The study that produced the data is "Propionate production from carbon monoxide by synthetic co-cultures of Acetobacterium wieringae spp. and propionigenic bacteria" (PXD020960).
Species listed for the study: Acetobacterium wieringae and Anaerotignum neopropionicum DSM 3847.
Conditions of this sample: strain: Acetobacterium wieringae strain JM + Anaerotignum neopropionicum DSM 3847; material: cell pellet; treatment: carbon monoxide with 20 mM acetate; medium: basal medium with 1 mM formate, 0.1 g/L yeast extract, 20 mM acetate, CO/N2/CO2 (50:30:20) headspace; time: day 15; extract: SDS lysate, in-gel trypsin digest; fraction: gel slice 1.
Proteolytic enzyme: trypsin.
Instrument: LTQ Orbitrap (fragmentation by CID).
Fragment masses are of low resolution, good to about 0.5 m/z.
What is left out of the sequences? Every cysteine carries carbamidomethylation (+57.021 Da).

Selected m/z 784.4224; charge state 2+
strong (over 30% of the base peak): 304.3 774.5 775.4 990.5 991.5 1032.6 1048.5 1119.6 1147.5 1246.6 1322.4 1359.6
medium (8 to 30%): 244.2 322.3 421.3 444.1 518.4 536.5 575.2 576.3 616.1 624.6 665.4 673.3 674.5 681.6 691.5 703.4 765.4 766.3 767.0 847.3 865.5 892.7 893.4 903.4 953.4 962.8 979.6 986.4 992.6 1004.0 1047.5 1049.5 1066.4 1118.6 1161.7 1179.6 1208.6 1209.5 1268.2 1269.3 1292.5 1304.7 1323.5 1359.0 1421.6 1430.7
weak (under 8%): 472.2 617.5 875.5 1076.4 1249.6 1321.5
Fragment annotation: y6 (703.4), y8 +SI (903.4), y9 +E (1032.6), y10 +D (1147.5), y11 +V (1246.6), y12 +I (1359.6), y13 +A (1430.7), b3 +HAI (322.3), b4 +V (421.3), b6 +DE (665.4), b8 +SI (865.5), b10 +NS (1066.4), b11 +L (1179.6), b12 +I (1292.5), b13 +E (1421.6), b8-H2O (847.3), b10-H2O (1048.5), precursor-H2O^2 (775.4), b10-H2O iso1 (1049.5)
Proposed sequence: HAIVDESINSLIEK
Confidence: confident
Modifications: none | Chemical formula: C68H114N18O24 | Precursor mass error: +3.1 ppm | Explained intensity: 47% | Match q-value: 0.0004 | Observed mass: 1566.830 Da | Residues whose order the peaks leave open: S7-I8, N9-S10